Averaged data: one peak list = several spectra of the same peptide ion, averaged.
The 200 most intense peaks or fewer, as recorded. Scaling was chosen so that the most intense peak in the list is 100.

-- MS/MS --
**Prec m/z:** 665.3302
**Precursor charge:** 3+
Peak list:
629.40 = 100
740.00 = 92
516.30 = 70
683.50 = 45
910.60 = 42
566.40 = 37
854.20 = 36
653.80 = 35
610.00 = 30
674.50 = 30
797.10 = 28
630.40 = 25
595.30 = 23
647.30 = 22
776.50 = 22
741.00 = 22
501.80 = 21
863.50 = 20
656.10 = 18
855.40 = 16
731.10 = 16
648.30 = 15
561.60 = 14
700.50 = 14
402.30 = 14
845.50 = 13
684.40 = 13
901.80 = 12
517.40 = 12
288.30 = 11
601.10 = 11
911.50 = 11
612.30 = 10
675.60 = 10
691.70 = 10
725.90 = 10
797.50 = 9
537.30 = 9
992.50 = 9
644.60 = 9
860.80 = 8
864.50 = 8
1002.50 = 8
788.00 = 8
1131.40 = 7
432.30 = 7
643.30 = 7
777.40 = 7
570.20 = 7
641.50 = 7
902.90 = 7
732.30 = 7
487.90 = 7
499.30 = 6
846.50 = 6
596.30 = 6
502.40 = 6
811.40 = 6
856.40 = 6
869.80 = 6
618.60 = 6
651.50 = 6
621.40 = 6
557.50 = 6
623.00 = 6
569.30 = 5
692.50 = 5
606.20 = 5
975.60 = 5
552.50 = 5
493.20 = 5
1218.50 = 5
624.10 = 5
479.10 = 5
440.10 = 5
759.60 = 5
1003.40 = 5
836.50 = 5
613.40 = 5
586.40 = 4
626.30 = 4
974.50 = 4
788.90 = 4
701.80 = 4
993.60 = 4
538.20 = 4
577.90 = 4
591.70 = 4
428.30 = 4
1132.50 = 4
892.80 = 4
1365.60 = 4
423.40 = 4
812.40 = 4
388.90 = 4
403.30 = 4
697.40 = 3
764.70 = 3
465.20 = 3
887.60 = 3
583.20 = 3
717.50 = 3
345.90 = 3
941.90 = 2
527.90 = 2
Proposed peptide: MNRNIEDLEISNYNLR
Confidence: 80%
Identified fragments:
288.30 y2
561.60 y9++
1365.60 y11
683.50 y11++
740.00 y12++
516.30 b4
629.40 b5
854.20 b14++
910.60 b15++
610.00 y10-H2O++
674.50 y11-H2O++
731.10 y12-H2O++
499.30 b4-NH3
612.30 b5-NH3
402.30 y3 or b3
797.10 b13++ or y13++
517.40 b4 13C
613.40 b5-NH3 13C
630.40 b5 13C

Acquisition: Source organism: Schizosaccharomyces pombe. The fragmentation method was CID. Fragments were measured at unit resolution, so match them within 0.5 m/z.